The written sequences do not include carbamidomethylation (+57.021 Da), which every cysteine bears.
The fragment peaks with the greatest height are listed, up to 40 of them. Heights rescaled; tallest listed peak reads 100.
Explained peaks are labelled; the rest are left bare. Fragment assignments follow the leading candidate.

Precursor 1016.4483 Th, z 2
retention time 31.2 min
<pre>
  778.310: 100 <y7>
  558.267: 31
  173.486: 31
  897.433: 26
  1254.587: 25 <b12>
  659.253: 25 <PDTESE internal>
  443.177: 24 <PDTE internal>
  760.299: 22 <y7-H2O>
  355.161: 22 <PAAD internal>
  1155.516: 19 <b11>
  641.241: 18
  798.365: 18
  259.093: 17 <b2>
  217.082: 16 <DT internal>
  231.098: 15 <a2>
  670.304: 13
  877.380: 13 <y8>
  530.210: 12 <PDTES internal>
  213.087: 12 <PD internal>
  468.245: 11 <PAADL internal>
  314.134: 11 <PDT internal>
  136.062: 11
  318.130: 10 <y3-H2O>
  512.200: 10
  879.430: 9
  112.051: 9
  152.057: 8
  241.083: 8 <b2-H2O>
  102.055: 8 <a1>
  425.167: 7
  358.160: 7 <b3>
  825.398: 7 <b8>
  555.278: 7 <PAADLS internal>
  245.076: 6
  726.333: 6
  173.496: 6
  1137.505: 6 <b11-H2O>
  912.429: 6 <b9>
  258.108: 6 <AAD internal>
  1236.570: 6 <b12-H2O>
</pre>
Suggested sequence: EEVPAADLSDQVPDTESET (prob. 0.90)
Elemental formula: C83H130N20O39; Mass error: +0.8 ppm; Share of listed intensity explained: 67%; Cleavages seen: 6 of 18; Protein: Complement C3 (C3, Q2UVX4); Peptide ends: one end was not made by the enzyme; Stretches of unproven order: P4-L8, D10-Q11, P13-T19

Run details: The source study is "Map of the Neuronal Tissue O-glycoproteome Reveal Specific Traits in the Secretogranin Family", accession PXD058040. Organism of origin: Homo sapiens. Sample details: strain: SH-SY5Y; material: conditioned culture medium (secretome); genotype: wild type; medium: serum-free RPMI. Protein digestion was performed with trypsin. The instrument was Orbitrap Fusion, and the fragmentation method was HCD.